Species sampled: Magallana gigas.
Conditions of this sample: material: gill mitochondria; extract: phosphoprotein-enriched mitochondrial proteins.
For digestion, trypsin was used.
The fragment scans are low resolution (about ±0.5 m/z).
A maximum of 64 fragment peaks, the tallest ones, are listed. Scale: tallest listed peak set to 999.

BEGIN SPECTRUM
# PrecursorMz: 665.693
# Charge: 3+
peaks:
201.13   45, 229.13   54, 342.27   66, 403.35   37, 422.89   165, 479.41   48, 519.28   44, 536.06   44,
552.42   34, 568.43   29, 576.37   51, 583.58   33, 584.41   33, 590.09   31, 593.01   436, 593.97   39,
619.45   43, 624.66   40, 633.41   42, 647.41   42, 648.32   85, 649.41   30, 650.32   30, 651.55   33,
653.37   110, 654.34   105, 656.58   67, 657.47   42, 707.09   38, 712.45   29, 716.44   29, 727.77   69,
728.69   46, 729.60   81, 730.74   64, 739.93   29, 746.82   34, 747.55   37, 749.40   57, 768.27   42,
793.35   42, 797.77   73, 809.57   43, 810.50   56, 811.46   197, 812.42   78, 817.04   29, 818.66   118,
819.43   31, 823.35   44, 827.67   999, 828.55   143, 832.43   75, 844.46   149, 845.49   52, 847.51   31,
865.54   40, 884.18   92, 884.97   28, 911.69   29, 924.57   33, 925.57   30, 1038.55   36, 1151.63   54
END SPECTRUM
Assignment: DLLPVSWINLPQSTQQR
Confidence: confident
Next best: none
Modified residues: none | Theoretical neutral mass: 1994.0585 Da | Share of listed intensity explained: 57% | Cleavages seen: 8 of 16
Identified fragments:
ion	m/z
a2	201.13
b2	229.13
b3	342.27
y7++	422.89
y8++	479.41
b10++	576.37
y10++	593.01
y5	619.45
y12++	729.60
b7	811.46
b7 M+1	812.42
y14-H2O++	818.66
y14++	827.67
y7	844.46
y7 M+1	845.49
y15++	884.18
b8	924.57
b9	1038.55
b10	1151.63